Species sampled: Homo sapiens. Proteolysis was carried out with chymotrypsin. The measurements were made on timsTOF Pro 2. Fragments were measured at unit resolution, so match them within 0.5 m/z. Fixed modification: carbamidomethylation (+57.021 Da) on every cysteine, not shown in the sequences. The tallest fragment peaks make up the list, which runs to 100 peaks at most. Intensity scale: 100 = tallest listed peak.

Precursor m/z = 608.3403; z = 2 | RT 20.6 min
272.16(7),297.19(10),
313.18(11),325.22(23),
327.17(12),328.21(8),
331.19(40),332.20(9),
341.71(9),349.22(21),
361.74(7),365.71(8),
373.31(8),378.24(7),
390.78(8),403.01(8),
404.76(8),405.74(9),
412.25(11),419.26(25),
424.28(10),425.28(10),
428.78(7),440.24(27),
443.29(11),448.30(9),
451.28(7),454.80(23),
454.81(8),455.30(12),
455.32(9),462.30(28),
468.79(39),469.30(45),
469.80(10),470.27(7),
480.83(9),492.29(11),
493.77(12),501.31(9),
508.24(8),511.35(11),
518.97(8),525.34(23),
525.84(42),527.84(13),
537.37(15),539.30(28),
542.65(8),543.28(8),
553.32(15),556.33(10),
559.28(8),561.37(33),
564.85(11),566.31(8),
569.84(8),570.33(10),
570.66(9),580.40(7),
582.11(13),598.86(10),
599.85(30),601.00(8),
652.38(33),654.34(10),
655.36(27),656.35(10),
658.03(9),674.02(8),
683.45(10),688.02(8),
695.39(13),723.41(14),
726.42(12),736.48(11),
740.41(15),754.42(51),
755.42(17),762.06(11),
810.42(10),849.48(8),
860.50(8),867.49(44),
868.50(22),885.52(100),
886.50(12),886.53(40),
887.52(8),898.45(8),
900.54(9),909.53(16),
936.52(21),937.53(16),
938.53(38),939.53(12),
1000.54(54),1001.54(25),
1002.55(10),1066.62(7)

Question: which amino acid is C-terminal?
Methionine [M].

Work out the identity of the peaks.
313.18,b3-H2O
331.19,b3
349.22,y3
443.29,y8++
462.30,y4
543.28,y5-H2O
561.37,y5
564.85,y10++
655.36,b6
656.35,b6 iso1
754.42,b7
755.42,b7 iso1
849.48,b8-H2O
867.49,b8
885.52,y8
886.50,y8 iso1
938.53,b9
939.53,b9 iso1
1000.54,y9
1001.54,y9 iso1
1066.62,b10

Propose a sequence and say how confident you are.
SKDPNIVIAKM, probability 0.99

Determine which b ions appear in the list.
b3, b6, b7, b8, b9 and b10.

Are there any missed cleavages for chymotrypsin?
Count: 0.

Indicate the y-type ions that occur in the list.
y3, y4, y5, y8, y9 and y10.

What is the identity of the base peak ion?
Ion: y8. m/z: 885.52. Corresponds to the last 8 residues (PNIVIAKM), charge 1+.